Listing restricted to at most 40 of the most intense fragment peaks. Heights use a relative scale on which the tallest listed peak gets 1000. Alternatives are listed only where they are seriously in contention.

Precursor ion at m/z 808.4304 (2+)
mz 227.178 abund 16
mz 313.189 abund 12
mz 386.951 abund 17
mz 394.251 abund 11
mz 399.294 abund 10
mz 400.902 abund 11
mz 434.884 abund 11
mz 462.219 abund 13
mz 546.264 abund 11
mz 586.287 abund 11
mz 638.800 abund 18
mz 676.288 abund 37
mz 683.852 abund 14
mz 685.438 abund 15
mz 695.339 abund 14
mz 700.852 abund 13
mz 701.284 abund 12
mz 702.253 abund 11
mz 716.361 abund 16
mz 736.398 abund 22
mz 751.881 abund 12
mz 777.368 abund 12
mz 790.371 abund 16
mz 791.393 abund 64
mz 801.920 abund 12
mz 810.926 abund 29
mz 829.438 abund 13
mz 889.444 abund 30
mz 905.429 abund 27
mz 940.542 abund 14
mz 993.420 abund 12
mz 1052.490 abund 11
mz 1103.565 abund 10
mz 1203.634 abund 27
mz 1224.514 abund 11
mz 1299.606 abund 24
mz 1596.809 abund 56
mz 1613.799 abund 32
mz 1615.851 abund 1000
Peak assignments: 791.393 -> y5, 905.429 -> y6, 1052.490 -> y7, 638.800 -> y9²⁺, 695.339 -> y10²⁺, 751.881 -> y11²⁺, 227.178 -> b2, 586.287 -> y8-H2O²⁺, 683.852 -> b11-NH3²⁺
Match: ILLSHFNWDKEK[hydroxyisobutyryl]
Est. probability: 25%
Alternative assignments: ILLSHFNWDK[hydroxyisobutyryl]EK (confidence 15%); none of these (confidence 60%)
The doubt is over which residue is modified.
Neutral mass: 1614.846 Da

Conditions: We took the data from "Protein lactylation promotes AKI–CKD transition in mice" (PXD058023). The material is from Mus musculus. The sample: material: kidney. For digestion, trypsin was used. The mass spectrometer was timsTOF Pro. Note that fragments of known charge are reported as if singly charged.